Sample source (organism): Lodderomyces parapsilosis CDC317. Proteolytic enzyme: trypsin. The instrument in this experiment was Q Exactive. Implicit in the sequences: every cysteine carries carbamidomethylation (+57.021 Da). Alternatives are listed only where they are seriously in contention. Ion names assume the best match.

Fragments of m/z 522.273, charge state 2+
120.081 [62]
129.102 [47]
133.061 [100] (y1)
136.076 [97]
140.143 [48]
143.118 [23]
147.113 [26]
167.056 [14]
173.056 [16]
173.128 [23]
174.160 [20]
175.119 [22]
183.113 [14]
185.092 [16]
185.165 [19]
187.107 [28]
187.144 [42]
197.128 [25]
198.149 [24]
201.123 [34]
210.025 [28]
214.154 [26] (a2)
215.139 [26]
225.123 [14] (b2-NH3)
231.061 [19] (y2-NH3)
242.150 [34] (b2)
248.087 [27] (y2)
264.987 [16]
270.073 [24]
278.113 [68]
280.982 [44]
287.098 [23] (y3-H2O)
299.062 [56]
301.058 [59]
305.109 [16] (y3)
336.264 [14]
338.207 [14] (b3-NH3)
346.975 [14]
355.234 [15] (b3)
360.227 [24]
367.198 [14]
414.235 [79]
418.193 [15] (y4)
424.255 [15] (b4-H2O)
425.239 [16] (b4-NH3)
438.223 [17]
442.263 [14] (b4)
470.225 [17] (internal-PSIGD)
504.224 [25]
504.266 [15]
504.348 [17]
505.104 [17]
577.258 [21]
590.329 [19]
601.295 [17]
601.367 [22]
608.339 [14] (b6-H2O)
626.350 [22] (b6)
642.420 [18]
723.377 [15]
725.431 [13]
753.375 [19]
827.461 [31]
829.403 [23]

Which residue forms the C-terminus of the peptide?
The residue is asparagine (N).

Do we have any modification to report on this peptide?
No reportable modification.

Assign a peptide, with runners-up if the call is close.
1. QIISPSIGDN [very high]

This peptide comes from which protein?
MARVEL domain-containing protein (CPAR2_807950, G8BB22, Candida parapsilosis), residues 52 to 61.

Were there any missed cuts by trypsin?
Missed cleavages: none.